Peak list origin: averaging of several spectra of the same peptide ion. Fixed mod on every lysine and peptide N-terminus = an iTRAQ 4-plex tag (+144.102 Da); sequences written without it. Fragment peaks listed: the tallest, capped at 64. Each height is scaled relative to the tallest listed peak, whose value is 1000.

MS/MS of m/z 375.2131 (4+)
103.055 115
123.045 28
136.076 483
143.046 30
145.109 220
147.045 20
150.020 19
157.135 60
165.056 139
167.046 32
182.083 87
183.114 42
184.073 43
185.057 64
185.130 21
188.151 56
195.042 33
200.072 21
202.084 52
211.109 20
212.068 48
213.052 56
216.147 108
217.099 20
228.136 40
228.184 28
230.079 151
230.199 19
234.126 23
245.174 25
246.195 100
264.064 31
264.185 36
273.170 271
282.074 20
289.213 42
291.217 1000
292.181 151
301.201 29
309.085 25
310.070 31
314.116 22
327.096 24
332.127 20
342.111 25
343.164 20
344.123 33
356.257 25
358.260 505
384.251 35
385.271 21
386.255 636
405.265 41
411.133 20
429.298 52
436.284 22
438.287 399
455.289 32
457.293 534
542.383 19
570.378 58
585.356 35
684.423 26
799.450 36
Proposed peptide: AGLALNDNFFK 0.99
Elemental formula: C64[13C]6H108N16[15N]2O18
Theoretical neutral mass: 1496.8231 Da
Intensity explained: 67%
Residues whose order the peaks leave open: none
Identified fragments:
tag ion	145.109
internal-LA-CO	157.135
internal-LA	185.130
a1	188.151
internal-ND-CO	202.084
b1	216.147
internal-LN	228.136
internal-ND	230.079
a2	245.174
b2	273.170
y1	291.217
internal-LND	343.164
internal-NDN	344.123
a3	358.260
b3	386.255
a4	429.298
y2	438.287
b4	457.293
a5	542.383
b5	570.378
y3	585.356
b6	684.423
b7	799.450

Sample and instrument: This sample is of Plasmodium falciparum origin. Note that fragmentation was by HCD.